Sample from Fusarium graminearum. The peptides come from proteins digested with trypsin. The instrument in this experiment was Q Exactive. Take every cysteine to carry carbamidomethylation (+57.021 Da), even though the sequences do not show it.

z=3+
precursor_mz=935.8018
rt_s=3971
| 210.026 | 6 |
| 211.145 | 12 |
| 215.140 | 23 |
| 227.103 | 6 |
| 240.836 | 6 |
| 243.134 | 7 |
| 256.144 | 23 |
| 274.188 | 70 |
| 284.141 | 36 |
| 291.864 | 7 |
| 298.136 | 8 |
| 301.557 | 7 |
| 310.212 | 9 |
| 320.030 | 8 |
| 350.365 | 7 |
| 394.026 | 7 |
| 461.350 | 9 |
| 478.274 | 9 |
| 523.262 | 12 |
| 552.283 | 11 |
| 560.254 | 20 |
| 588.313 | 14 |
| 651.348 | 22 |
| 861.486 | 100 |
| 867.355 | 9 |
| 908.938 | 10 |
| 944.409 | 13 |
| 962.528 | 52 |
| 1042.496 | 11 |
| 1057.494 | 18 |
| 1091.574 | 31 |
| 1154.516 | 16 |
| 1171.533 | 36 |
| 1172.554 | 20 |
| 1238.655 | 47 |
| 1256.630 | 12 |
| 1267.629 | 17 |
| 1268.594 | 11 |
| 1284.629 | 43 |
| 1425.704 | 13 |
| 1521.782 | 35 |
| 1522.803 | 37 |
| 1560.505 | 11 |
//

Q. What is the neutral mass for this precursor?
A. 2804.384 Da, the result of (m/z minus 1.00728) times 3.

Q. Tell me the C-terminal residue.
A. Arginine, symbol R.

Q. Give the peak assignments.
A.
274.188: y2 +VR
552.283: y4 +YD
651.348: y5 +V
861.486: y7 +PI
962.528: y8 +T
1091.574: y9 +E
1238.655: y10 +F
1521.782: y12 +PW
243.134: b2 +EI
944.409: b8
1057.494: b9 +I
1171.533: b10 +N
1284.629: b11 +I
1154.516: b10-NH3
215.140: a2
1256.630: a11
211.145: internal-IP
256.144: internal-PW-CO
284.141: internal-PW
310.212: internal-PIV
560.254: internal-PWFE

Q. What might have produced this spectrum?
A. EIYNEGTHINIPWFETPIVYDVR (99%)

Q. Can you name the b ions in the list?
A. b2, b8, b9, b10 and b11.

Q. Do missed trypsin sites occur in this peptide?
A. It has none.

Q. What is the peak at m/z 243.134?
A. m/z 243.134 is labelled b2, which refers to the first 2 residues (EI), charge 1+.

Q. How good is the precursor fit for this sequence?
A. Against the calculated m/z of 935.8009, the error is +0.9 ppm.